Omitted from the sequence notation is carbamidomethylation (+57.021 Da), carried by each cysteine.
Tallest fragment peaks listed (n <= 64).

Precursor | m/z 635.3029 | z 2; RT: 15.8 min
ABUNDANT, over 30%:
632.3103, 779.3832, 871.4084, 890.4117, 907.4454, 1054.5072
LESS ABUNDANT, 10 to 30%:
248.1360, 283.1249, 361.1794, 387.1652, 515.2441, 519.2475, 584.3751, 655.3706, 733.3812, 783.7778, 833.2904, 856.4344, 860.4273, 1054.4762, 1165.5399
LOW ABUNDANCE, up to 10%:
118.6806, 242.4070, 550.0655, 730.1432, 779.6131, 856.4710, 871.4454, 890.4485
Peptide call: SQFQFFYFR
Estimated probability: 95%
Runners-up: none close
Molecular formula: C64H80N14O14 | Error: -5.2 ppm | Explained intensity: 56% | Taxon: Mus musculus | Residues the ladder does not order: S1-Q2, F6-R9
Identified fragments:
ion	m/z
y(7)-NH3 2+	519.2475
y(4)	632.3103
y(5)	779.3832
y(6)-NH3	890.4117
y(6)	907.4454
y(7)	1054.5072
y(8)-NH3	1165.5399

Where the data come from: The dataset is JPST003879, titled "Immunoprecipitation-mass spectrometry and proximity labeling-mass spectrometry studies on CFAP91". The sample was obtained from Mus musculus. The sample: method: nanoLC-MS/MS, timsTOF Pro. Digested with trypsin.